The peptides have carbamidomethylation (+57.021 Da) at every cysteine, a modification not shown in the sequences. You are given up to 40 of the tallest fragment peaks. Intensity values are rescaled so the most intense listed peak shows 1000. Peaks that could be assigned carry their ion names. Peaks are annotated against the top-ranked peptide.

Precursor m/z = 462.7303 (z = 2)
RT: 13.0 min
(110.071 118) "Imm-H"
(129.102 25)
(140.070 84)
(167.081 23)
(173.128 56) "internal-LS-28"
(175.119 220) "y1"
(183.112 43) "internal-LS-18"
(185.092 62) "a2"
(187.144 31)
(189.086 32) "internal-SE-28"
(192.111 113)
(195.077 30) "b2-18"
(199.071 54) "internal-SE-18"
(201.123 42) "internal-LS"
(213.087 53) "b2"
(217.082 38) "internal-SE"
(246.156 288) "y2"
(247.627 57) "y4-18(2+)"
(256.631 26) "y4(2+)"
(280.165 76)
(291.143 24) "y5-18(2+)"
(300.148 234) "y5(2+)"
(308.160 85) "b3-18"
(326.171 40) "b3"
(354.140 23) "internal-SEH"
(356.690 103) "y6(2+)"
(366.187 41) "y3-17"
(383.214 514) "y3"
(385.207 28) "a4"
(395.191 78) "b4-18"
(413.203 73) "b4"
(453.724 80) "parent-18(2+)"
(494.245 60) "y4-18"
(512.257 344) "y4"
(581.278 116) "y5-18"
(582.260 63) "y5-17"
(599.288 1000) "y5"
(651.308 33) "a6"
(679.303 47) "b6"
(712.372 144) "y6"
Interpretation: (-17.03)-QTLSEHAR [99%]
PTMs: cyclisation to pyroglutamate on the N-terminus
Elemental formula: C38H61N13O14
Calculated monoisotopic mass: 923.4461 Da
Explained intensity: 92%
From protein: Atypical kinase COQ8A, mitochondrial (COQ8A, Q8NI60)
Location: 195-202
Species: Homo sapiens
Measured neutral mass: 923.446 Da
Order not fixed by the main ion series: Q1-T2

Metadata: Species of origin: Homo sapiens. Conditions of this sample: material: right atrium biopsy; clinical group: mitral valve regurgitation; fraction: 11. Digestion of the proteins employed trypsin. For these measurements the instrument was Q Exactive and fragmentation was done by HCD.